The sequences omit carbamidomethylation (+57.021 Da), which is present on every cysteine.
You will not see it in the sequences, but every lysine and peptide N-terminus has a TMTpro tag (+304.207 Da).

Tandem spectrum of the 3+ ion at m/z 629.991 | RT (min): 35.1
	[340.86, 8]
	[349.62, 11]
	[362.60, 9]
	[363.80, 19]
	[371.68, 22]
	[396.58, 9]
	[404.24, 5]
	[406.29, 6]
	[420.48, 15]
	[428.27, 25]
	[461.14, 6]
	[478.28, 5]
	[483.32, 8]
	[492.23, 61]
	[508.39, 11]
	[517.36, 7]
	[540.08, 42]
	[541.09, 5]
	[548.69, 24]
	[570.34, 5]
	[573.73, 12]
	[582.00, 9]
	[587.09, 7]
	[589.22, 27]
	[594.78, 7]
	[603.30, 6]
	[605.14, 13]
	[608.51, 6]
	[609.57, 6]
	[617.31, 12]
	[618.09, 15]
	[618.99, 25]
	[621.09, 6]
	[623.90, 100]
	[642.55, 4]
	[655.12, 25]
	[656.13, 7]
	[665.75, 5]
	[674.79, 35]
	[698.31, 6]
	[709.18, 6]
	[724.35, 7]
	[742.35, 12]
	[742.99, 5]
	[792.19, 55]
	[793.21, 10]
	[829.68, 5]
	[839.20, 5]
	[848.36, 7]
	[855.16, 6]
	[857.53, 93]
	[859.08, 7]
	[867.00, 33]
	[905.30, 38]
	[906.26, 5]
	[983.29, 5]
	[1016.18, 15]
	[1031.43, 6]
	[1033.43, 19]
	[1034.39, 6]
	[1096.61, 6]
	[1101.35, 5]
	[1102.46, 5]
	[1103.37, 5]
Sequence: VGQH[+15.9949]LQLHDSYDR (70%)
Labelled peaks: y4 (540.08) | y5 (655.12) | y6 (792.19) | y6^2+ (396.58) | y7 (905.30) | y8 (1033.43) | y8^2+ (517.36) | y9^2+ (573.73) | b1 (404.24) | b2 (461.14) | b3 (589.22) | b4 (742.35) | b4^2+ (371.68) | b5^2+ (428.27) | b6^2+ (492.23) | b7 (1096.61) | b7^2+ (548.69) | b8^2+ (617.31) | b9^2+ (674.79) | b12^2+ (857.53) | b4-H2O (724.35) | b6-H2O^2+ (483.32) | precursor-H2O^3+ (623.90) | y4 13C (541.09) | y5 13C (656.13) | y6 13C (793.21) | y7 13C (906.26) | y8 13C (1034.39)

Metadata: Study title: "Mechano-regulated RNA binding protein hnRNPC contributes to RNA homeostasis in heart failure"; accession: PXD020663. organism=Homo sapiens. Proteins were subjected to digestion with trypsin. The instrument was Orbitrap Fusion Lumos, and the fragmentation method was CID. The fragment scans are low resolution (about ±0.5 m/z).